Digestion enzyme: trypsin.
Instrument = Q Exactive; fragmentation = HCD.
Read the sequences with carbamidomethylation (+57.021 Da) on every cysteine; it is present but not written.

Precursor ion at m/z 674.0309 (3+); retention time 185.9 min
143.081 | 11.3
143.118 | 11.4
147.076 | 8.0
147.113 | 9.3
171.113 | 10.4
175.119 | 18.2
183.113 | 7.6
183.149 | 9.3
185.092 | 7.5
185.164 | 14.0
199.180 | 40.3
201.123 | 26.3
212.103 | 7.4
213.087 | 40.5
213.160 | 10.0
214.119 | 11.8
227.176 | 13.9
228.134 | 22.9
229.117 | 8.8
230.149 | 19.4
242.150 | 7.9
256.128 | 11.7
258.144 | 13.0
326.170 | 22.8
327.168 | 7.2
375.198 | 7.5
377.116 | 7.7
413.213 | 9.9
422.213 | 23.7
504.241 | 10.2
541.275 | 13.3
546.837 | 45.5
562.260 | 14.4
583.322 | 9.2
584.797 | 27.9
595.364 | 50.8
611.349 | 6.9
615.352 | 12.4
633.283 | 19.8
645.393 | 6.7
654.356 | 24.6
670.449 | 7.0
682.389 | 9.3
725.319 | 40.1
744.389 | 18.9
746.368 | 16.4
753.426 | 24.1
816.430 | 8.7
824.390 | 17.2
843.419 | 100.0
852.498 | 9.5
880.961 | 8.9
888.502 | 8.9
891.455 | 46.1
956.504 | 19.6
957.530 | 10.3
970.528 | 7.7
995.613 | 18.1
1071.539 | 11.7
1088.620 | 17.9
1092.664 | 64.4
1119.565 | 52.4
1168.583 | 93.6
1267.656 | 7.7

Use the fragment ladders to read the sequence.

Precursor neutral mass is 2019.071 Da (m/z 674.0309, charge state 3+).

Stepping through the y ions from the C-terminus, beginning from water plus a proton (19.018):
y1 175.119: +156.101 = R
y3 375.198: +200.079 = a gap, perhaps A + E
y4 504.241: +129.043 = E
y5 633.283: +129.042 = E
y6 746.368: +113.085 = L/I
y7 843.419: +97.051 = P
y8 956.504: +113.085 = L/I
y9 1071.539: +115.035 = D
y10 1168.583: +97.044 = P
y11 1267.656: +99.073 = V
Remaining mass between the last y ion and MH+: 752.42 = an unassigned stretch

b ions read from the N-terminal end; the starting point is a proton (1.007):
b2 143.081: +142.074 = tentatively A + A
b3 214.119: +71.038 = A
b? 413.213: +199.094 = a gap, perhaps A + Q
b? 541.275: +128.062 = a gap, perhaps Q, or A + G
b? 654.356: +113.081 = L/I
b? 753.426: +99.070 = V
b? 852.498: +99.072 = V

That gives [142.074 Da]A[199.094 Da][128.062 Da]LVVPDLPLEE[200.079 Da]R; these steps do not settle the rest. Each L may be isoleucine.

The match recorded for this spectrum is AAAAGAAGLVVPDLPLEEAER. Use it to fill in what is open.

Gap 142.074 -> AA (142.074)
Gap 199.094 -> AGA (199.096)
Gap 128.062 -> AG (128.059)
Gap 200.079 -> AE (200.080)
The peptide's calculated mass is 2019.064 Da.

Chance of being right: 0.99
Fragment matches:
ion	m/z
y1	175.119
y3	375.198
y4	504.241
y5	633.283
y6	746.368
y7	843.419
y7++	422.213
y8	956.504
y9	1071.539
y10	1168.583
y10++	584.797
y11	1267.656
b2	143.081
b3	214.119
b6	413.213
b8	541.275
b9	654.356
b10	753.426
b11	852.498
internal AGL	242.150
internal PDL	326.170